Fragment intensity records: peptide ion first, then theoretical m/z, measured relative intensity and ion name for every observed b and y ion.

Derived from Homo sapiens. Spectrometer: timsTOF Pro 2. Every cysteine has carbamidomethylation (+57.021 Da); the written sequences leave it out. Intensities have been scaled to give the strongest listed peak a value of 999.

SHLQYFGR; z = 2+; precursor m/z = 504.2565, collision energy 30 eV
225.098 [186] <b2+>; 338.182 [274] <b3+>; 379.209 [130] <y3+>; 466.241 [74] <b4+>; 542.272 [481] <y4+>;
629.304 [72] <b5+>; 670.331 [795] <y5+>; 776.373 [39] <b6+>; 783.415 [999] <y6+>; 920.474 [67] <y7+>

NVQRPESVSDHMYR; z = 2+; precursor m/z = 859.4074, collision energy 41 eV
469.223 [628] <y3+>; 606.282 [414] <y4+>; 724.374 [571] <b6+>; 994.441 [642] <y8+>; 1112.533 [999] <b10+>;
1123.484 [671] <y9+>; 1220.536 [628] <y10+>

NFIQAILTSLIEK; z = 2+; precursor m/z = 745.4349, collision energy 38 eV
574.298 [999] <b5+>; 690.403 [666] <y6+>; 803.487 [493] <y7+>; 916.571 [465] <y8+>; 987.608 [576] <y9+>

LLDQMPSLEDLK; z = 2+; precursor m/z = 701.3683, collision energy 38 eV
260.197 [660] <y2+>; 375.224 [444] <y3+>; 504.266 [261] <y4+>; 617.350 [166] <y5+>; 704.383 [999] <y6+>;
801.435 [660] <y7+>; 932.476 [405] <y8+>; 1175.561 [205] <y10+>

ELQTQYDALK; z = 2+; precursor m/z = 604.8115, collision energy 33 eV
243.134 [680] <b2+>; 260.197 [621] <y2+>; 331.234 [974] <y3+>; 446.261 [588] <y4+>; 609.324 [588] <y5+>;
737.383 [462] <y6+>; 838.430 [999] <y7+>; 949.426 [445] <b8+>; 966.489 [697] <y8+>

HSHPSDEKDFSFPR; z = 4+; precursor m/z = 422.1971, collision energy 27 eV
230.109 [518] <b4++>; 272.172 [999] <y2+>; 419.240 [990] <y3+>; 506.272 [803] <y4+>; 653.341 [865] <y5+>;
661.269 [999] <b6+>; 768.367 [731] <y6+>; 790.311 [384] <b7+>; 1227.564 [937] <y10+>

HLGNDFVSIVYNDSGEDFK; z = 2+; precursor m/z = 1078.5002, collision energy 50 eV
537.242 [505] <b5+>; 595.272 [779] <y5+>; 682.304 [999] <y6+>; 684.310 [714] <b6+>; 783.378 [702] <b7+>;
797.331 [966] <y7+>; 870.410 [494] <b8+>; 911.374 [626] <y8+>; 983.495 [329] <b9+>; 1074.438 [659] <y9+>;
1082.563 [944] <b10+>; 1245.626 [922] <b11+>; 1472.690 [483] <y13+>; 1474.696 [516] <b13+>

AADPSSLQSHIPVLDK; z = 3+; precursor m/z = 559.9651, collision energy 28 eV
258.108 [685] <b3+>; 262.140 [510] <y2+>; 375.224 [999] <y3+>; 474.292 [270] <y4+>; 571.345 [737] <y5+>;
575.335 [642] <y10++>; 618.851 [999] <y11++>; 662.367 [955] <y12++>; 710.893 [569] <y13++>; 768.407 [744] <y14++>;
803.925 [773] <y15++>; 908.520 [350] <y8+>

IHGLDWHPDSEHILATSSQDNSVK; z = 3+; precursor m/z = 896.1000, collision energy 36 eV
251.150 [288] <b2+>; 536.283 [459] <b5+>; 712.821 [35] <b12++>; 769.363 [377] <b13++>; 777.374 [327] <y7+>;
859.421 [214] <b7+>; 864.406 [365] <y8+>; 911.947 [707] <b16++>; 1036.491 [159] <y10+>; 1120.522 [999] <b20++>;
1190.064 [295] <y21++>; 1218.575 [509] <y22++>